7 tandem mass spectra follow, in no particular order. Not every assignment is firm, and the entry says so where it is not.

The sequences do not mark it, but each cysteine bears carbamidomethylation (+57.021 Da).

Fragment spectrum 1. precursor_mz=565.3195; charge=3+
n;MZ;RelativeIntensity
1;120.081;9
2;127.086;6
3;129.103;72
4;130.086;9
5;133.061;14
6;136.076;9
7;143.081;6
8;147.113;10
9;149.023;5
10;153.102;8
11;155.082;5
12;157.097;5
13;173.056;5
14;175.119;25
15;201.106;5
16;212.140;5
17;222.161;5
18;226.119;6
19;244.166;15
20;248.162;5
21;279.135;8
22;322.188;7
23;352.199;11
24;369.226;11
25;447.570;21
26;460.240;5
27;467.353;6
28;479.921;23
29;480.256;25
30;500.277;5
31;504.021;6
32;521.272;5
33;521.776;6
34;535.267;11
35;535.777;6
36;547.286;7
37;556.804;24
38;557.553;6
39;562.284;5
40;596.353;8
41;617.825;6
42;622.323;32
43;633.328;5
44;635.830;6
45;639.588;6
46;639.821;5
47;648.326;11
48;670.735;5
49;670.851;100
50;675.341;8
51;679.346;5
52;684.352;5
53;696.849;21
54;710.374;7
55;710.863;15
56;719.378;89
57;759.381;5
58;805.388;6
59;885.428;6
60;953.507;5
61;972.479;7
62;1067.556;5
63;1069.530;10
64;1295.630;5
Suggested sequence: KKPPMNSMR[+28.0313]GGLPPR
Confidence: 80%
Could also be: anything else (confidence 20%)
Peak labels:
  129.103 b2++
  175.119 y1
  352.199 y3-NH3
  369.226 y3
  447.570 y12+++
  479.921 y13+++
  480.256 y13+++ M+1
  556.804 y10++
  596.353 y6
  622.323 y11++
  670.851 y12++
  710.374 y13-H2O++
  710.863 y13-NH3++
  719.378 y13++

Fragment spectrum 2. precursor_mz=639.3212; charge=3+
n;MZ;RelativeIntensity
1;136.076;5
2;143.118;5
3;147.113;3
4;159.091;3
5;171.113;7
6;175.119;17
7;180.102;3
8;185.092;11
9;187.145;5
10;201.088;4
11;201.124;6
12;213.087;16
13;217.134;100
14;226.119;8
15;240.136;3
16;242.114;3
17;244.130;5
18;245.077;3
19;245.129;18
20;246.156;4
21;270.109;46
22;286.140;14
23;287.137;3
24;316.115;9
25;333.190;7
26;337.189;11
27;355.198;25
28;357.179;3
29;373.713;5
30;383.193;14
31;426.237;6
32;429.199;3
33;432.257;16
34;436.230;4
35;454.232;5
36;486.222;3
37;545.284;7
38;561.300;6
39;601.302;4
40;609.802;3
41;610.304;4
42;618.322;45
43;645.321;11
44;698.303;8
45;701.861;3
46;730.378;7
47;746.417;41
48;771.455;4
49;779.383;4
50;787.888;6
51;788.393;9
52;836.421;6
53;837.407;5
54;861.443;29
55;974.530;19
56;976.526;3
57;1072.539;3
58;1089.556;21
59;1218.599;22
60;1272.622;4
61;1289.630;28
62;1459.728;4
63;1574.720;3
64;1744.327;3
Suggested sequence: PFPDGLAEDIDKGEVSAR
Confidence: 99%
Theoretical neutral mass: 1914.9323 Da
Explained intensity: 81%
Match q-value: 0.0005
Peak labels:
  143.118 int(GL-CO)
  171.113 int(GL)
  175.119 y1
  185.092 int(PD-CO)
  201.088 int(AE)
  213.087 int(PD)
  217.134 a2
  244.130 int(DK)
  245.077 int(ED)
  245.129 b2
  246.156 y2
  270.109 int(PDG)
  286.140 int(DGL)
  316.115 int(AED)
  333.190 y3
  357.179 int(DGLA)
  373.713 y7++
  383.193 int(PDGL)
  429.199 int(LAED)
  432.257 y4
  454.232 int(PDGLA)
  545.284 y10++
  561.300 y5
  609.802 y11++
  610.304 y11++ M+1
  618.322 y6
  645.321 y12++
  701.861 y13++
  730.378 y14++
  746.417 y7
  787.888 y15++
  788.393 y15++ M+1
  836.421 y16++
  861.443 y8
  974.530 y9
  1072.539 y10-NH3
  1089.556 y10
  1218.599 y11
  1289.630 y12

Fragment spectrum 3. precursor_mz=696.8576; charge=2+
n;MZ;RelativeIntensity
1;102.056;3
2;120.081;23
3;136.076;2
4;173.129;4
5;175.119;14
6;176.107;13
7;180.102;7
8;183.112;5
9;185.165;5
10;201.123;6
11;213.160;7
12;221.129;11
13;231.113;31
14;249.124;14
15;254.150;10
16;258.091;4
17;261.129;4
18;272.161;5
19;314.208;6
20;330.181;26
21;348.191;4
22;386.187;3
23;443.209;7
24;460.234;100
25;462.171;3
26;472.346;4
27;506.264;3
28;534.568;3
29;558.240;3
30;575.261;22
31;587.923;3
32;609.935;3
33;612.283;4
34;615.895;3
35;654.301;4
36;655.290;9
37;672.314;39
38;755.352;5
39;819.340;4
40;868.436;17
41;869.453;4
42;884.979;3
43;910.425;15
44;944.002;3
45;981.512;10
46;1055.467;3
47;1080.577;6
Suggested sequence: FTVLLM[+15.9949]PN[+0.9840]GPMR
Confidence: 99%
Theoretical neutral mass: 1391.6941 Da
Explained intensity: 75%
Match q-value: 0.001
Peak labels:
  120.081 imm. F
  173.129 int(TV-CO)
  175.119 y1
  183.112 int(TV-H2O)
  185.165 int(VL-CO)
  201.123 int(TV)
  213.160 int(VL)
  221.129 a2
  231.113 b2-H2O
  249.124 b2
  261.129 int(LM[+15.9949])
  314.208 int(TVL)
  330.181 b3-H2O
  348.191 b3
  386.187 y3-NH3
  443.209 y4-NH3
  460.234 y4
  558.240 y5-NH3
  575.261 y5
  655.290 y6-NH3
  672.314 y6
  755.352 y7-CH4SO
  868.436 y8-CH4SO

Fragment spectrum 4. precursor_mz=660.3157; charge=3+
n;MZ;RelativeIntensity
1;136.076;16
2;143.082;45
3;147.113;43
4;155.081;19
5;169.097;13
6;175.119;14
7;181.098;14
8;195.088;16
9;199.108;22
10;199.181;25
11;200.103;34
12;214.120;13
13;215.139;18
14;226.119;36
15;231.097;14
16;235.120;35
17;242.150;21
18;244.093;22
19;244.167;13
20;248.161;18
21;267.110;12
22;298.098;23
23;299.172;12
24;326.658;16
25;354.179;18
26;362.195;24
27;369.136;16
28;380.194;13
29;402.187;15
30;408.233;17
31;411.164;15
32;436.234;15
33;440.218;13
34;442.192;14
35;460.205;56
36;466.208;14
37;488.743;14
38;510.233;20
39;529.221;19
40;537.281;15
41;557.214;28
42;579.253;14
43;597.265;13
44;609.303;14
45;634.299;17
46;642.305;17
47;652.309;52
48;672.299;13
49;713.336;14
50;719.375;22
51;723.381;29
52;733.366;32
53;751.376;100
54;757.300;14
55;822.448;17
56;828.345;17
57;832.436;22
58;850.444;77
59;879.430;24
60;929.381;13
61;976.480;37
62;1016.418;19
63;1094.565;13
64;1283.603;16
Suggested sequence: LQGHTDVVISTACHPTEN
Confidence: 99%
Theoretical neutral mass: 1977.9214 Da
Explained intensity: 44%
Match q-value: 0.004
Cleavage: one end was not made by the enzyme
Peak labels:
  242.150 b2
  244.093 y2-H2O
  299.172 b3
  326.658 b6++
  369.136 int(ACH)
  411.164 int(GHTD)
  436.234 b4
  442.192 y4-H2O
  460.205 y4
  537.281 b5
  579.253 y5-H2O
  597.265 y5
  634.299 b6-H2O
  652.309 b6
  723.381 a7
  733.366 b7-H2O
  751.376 b7
  757.300 y6
  822.448 a8
  828.345 y7
  832.436 b8-H2O
  850.444 b8
  929.381 y8
  1016.418 y9

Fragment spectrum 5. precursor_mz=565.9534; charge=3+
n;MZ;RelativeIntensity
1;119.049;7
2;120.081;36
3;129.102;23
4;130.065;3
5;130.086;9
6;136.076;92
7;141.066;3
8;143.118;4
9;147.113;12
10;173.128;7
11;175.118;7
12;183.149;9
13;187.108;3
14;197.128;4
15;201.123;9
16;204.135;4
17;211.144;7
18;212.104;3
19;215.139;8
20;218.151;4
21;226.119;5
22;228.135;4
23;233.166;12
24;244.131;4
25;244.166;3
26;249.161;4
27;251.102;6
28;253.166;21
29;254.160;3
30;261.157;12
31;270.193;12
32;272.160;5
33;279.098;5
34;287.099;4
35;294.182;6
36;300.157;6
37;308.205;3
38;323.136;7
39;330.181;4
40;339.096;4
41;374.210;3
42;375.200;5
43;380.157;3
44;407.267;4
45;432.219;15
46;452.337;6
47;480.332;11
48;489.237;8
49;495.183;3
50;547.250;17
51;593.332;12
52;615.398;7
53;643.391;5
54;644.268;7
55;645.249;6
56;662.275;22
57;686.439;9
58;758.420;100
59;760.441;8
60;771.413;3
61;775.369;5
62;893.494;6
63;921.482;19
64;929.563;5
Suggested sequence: LRPIYDYLDN[+0.9840]GNNK
Confidence: 99%
Theoretical neutral mass: 1694.8264 Da
Explained intensity: 70%
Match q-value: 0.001
Peak labels:
  129.102 y1-H2O
  130.086 y1-NH3
  136.076 imm. Y
  147.113 y1
  175.118 b3-H2O++
  183.149 int(PI-CO)
  211.144 int(PI)
  244.131 y2-NH3
  251.102 int(YD-CO)
  253.166 b2-NH3
  254.160 int(RP)
  261.157 y2
  270.193 b2
  279.098 int(YD)
  287.099 int(N[+0.9840]GN)
  374.210 int(PIY)
  375.200 y3
  432.219 y4
  452.337 a4
  480.332 b4
  489.237 int(PIYD)
  547.250 y5
  615.398 a5
  643.391 b5
  644.268 y6-H2O
  645.249 y6-NH3
  662.275 y6
  758.420 b6
  775.369 y7
  893.494 a7
  921.482 b7

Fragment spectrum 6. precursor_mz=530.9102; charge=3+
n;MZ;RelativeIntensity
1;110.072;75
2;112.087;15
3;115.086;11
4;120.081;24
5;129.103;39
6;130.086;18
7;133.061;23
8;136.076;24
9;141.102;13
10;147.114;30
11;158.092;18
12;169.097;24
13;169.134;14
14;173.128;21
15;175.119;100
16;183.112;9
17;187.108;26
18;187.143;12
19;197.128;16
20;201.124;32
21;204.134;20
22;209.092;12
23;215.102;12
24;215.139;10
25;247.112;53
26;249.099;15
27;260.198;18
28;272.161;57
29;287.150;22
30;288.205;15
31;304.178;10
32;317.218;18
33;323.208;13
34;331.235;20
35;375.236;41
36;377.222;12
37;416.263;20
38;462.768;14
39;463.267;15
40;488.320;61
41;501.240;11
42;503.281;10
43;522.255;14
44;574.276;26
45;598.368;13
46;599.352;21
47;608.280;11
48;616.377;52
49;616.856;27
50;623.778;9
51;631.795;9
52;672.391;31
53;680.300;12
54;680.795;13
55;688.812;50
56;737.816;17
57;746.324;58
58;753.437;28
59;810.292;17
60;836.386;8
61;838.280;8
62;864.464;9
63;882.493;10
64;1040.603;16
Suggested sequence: VDNDENEHQLSLR plus a sodium ion in place of a proton (+21.982 Da), site not determined
Confidence: 90%
Peak labels:
  110.072 imm. H
  112.087 imm. R-NH3
  158.092 y1-NH3
  173.128 int(LS-CO)
  175.119 y1
  183.112 int(LS-H2O)
  187.108 a2
  201.124 int(LS)
  215.102 b2
  288.205 y2
  375.236 y3
  377.222 y6++
  488.320 y4
  574.276 y9++
  598.368 y5-H2O
  599.352 y5-NH3
  616.377 y5
  631.795 y10++
  680.300 y11-NH3++
  688.812 y11++
  737.816 y12-NH3++
  746.324 y12++
  753.437 y6
  810.292 a7
  838.280 b7
  864.464 y7-H2O

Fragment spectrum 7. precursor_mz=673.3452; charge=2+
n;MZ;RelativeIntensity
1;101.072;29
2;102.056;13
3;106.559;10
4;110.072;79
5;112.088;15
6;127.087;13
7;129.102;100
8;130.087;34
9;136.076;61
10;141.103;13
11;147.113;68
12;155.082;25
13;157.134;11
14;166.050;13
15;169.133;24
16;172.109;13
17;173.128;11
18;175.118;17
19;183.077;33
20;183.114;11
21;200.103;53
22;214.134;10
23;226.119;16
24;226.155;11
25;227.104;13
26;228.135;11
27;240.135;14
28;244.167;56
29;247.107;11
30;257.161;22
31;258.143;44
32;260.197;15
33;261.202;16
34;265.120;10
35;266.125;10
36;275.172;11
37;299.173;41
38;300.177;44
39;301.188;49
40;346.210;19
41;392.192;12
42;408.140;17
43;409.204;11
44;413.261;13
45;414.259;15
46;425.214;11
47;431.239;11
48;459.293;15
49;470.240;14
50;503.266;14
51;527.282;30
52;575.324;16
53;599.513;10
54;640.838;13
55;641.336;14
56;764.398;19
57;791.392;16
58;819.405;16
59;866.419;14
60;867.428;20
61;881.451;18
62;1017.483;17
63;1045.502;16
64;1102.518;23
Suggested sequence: RPESFTTPEGPK
Confidence: 85%
Could also be: anything else (confidence 15%)
Theoretical neutral mass: 1344.6674 Da
Explained intensity: 31%
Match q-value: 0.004
Peak labels:
  102.056 imm. E
  112.088 imm. R-NH3
  129.102 y1-H2O
  130.087 y1-NH3
  147.113 y1
  226.155 y2-H2O
  244.167 y2
  301.188 y3
  470.240 b4
  527.282 y5
  819.405 b7
  1045.502 b9
  1102.518 b10

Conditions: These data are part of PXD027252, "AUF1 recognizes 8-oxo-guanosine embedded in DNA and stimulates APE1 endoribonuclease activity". The biological material was derived from Homo sapiens. Pull-down with biotinylated dsDNA oligonucleotide baits; tryptic peptides on Acclaim PepMap RSLC C18 nano column, 125 min gradient, Q Exactive Plus data-dependent top-15 acquisition. Protease: trypsin. How were the ions fragmented? By HCD.